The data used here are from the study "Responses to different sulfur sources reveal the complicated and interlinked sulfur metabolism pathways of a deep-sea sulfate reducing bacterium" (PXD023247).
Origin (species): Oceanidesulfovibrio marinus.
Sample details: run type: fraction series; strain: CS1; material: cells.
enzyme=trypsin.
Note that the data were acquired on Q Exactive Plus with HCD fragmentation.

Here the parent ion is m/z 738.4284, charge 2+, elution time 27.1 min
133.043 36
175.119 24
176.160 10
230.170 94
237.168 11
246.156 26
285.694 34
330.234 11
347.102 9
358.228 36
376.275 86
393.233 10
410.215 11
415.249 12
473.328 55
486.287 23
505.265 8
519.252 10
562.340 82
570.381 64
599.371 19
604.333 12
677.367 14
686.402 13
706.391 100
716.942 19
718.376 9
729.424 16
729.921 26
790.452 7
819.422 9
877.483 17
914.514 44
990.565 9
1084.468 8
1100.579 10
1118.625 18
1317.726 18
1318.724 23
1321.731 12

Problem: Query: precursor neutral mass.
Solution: Subtract 1.00728 from the m/z and multiply the result by 2: 1474.842 Da.

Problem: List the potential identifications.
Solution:
#1 (+229.16)-QGALSIDGEK(+229.16) - very high

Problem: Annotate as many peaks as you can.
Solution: cleaved tag = 230.170 | a1 = 330.234 | b1 = 358.228 | y1 = 376.275 | b2 = 415.249 | b3 = 486.287 | y3 = 562.340 | b4 = 599.371 | y4 = 677.367 | b5 = 686.402 | p-H2O++ = 729.424 | p-H2O++ M+1 = 729.921 | y5 = 790.452 | y6 = 877.483 | b7 = 914.514 | y7 = 990.565 | b9 = 1100.579 | y9 = 1118.625

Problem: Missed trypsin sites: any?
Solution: No.

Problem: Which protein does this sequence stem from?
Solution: Tyrosine--tRNA ligase (tyrS, A0A6P1ZFN9), residues 354 to 363.